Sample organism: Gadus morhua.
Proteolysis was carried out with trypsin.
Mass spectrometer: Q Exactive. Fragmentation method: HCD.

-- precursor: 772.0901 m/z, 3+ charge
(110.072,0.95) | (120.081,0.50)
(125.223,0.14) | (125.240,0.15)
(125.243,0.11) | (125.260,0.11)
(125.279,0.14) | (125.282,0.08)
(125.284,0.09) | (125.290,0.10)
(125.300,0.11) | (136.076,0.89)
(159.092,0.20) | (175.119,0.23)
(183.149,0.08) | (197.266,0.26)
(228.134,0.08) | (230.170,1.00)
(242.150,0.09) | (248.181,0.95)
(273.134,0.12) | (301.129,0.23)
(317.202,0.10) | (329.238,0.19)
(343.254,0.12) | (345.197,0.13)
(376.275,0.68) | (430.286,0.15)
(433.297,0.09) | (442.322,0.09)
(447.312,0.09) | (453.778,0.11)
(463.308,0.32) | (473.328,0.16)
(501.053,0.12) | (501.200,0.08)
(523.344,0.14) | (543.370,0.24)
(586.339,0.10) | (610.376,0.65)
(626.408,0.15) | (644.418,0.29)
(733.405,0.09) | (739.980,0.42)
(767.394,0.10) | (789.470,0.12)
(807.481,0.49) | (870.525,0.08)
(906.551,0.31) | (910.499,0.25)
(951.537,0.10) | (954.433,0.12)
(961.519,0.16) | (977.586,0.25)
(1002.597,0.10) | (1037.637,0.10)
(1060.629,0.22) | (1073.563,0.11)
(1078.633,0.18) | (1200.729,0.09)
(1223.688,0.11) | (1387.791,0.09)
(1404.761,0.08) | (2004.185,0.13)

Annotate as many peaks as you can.
376.28 is y1+, 463.31 is y2+, 610.38 is y3+, 910.50 is y5+, 1073.56 is y6+, 317.20 is b1+, 430.29 is b2+, 543.37 is b3+, 644.42 is b4+, 807.48 is b5+, 906.55 is b6+, 977.59 is b7+, 1078.63 is b8+, 1404.76 is b10+, 626.41 is b4-H2O+, 789.47 is b5-H2O+, 1060.63 is b8-H2O+, 1223.69 is b9-H2O+, 273.13 is internal YH-CO, 301.13 is internal YH, 110.07 is Imm-H, 120.08 is Imm-F, 136.08 is Imm-Y, 230.17 is tag ion

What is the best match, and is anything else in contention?
#1 [TMT6plex]-SIITYVATYYHYFSK[TMT6plex] [secure, 99%]

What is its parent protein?
Spectrin beta chain (A0A8C5BYG9), residues 268 to 282 (shared; other genes: 9).

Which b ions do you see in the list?
b1, b2, b3, b4, b5, b6, b7, b8 and b10.

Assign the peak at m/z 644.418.
What appears at m/z 644.418 is b4+, namely the first 4 residues (SIIT), charge 1+.